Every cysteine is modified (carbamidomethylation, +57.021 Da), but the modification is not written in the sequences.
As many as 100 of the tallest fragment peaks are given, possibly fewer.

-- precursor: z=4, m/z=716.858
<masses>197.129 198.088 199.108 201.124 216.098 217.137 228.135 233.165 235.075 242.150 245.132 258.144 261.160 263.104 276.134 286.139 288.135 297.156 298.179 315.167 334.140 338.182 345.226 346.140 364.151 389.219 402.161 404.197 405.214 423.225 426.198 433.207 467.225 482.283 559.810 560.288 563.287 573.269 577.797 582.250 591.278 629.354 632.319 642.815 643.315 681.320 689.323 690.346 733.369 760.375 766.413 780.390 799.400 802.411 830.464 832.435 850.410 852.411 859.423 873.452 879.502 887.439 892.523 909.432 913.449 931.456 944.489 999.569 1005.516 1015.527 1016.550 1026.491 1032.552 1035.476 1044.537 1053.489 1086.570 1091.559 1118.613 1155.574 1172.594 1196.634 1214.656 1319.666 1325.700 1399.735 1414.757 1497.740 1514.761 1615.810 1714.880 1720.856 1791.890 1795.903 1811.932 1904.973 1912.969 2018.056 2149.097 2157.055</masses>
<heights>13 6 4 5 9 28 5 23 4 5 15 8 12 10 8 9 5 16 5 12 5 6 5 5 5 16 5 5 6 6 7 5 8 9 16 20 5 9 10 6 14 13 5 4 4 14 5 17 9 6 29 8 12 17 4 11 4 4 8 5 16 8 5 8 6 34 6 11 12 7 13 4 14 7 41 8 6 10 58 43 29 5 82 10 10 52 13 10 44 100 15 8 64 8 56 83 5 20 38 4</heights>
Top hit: VGEFSAVFDTPVTN(+0.98)GQPTHLHFHVAR (98%)
Modified residues: deamidation on N14
Monoisotopic mass: 2863.4042 Da
Intensity explained: 38%
Bonds covered: 17 of 25
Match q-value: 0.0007
Protein match: DNA-binding protein (SRIMR7_41405, A0ABY3ZFN2)
Position in protein: 58-83
Protein's organism: Streptomyces rimosus
Order not shown by the fragments: V1-E3, S5-A6, F8-D9, G15-Q16, P17-T18, V24-R26
Fragment assignments:
258.144	a3
286.139	b3
298.179	TPV internal
334.140	GEF internal
345.226	y3
346.140	EFS-18 internal
364.151	EFS internal
402.161	TN(+0.98)GQ internal
405.214	a4
433.207	b4
482.283	y4
573.269	b6-18
591.278	b6
629.354	y5
690.346	b7
766.413	y6
799.400	y14-18(2+)
879.502	y7
1016.550	y8
1035.476	b10-18
1053.489	b10
1196.634	y10-18
1214.656	y10
1399.735	y12
1497.740	y13-17
1514.761	y13
1615.810	y14
1714.880	y15
1811.932	y16
1912.969	y17
2157.055	y19-18

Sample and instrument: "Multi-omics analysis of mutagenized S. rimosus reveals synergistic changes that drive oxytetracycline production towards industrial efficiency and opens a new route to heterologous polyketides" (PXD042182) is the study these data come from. The analysed material came from Streptomyces rimosus subsp. rimosus. The sample: material: cells. Proteins were cut into peptides with trypsin. Acquisition instrument: Q Exactive HF. Processing: isotope clusters collapsed and converted to charge 1; other peaks left as measured.